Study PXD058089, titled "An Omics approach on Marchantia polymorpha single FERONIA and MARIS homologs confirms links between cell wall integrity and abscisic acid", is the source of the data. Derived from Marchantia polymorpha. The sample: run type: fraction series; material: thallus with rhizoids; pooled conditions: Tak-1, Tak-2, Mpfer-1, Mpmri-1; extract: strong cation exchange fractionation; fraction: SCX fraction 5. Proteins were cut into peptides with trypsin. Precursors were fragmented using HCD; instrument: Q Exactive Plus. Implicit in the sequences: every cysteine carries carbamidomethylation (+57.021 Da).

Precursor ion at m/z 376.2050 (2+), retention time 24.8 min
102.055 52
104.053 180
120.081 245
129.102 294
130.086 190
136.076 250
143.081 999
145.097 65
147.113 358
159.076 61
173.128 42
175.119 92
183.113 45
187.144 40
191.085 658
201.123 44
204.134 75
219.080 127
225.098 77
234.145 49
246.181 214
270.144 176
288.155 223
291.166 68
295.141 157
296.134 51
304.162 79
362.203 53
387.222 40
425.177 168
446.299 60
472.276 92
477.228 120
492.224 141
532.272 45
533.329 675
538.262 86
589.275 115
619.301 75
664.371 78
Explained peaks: 147.113 -> y1 | 246.181 -> y2 | 446.299 -> y4 | 533.329 -> y5 | 664.371 -> y6 | 219.080 -> b2 | 129.102 -> y1-H2O | 130.086 -> y1-NH3 | 191.085 -> a2 | 270.144 -> internal SSI-H2O | 288.155 -> internal SSI | 387.222 -> internal SSIV | 104.053 -> imm M
Top hit: SMSSIVK
Confidence: 99%
Molecular formula: C31H58N8O11S | Theoretical neutral mass: 750.3946 Da | Cleavages seen: 5 of 6